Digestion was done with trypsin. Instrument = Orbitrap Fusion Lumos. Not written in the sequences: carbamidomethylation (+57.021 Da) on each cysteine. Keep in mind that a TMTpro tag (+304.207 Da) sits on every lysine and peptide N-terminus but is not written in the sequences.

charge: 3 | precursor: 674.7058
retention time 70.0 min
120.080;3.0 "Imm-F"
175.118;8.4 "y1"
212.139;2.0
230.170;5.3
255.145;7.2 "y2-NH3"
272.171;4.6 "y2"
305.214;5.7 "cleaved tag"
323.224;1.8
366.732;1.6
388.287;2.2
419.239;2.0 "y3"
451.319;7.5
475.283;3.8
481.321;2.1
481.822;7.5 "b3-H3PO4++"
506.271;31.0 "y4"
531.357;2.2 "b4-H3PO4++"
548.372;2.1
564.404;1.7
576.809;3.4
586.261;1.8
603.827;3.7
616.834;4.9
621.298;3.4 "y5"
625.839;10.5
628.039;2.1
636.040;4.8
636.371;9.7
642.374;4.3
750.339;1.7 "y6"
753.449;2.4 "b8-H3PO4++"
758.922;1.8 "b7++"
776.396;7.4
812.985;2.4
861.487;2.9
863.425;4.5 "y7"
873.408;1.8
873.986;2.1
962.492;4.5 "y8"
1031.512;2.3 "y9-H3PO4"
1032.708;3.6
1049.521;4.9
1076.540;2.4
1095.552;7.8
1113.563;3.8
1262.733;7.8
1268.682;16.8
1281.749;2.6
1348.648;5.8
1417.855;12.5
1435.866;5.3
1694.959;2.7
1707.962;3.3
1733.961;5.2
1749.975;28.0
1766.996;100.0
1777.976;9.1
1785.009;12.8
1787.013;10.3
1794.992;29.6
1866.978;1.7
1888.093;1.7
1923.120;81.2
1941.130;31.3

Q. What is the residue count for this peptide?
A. Its length is 11 residues.

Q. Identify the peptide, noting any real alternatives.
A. RKS[Phospho]VLEDSFPR
How sure: 0.99

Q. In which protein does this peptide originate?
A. Interferon alpha/beta receptor 2 (Ifnar2, O35664), residues 401 to 411.

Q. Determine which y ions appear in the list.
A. y1, y2, y3, y4, y5, y6, y7 and y8.

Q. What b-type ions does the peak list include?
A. b7.

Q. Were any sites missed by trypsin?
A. The enzyme failed to cut after R1 and K2, giving a count of 2.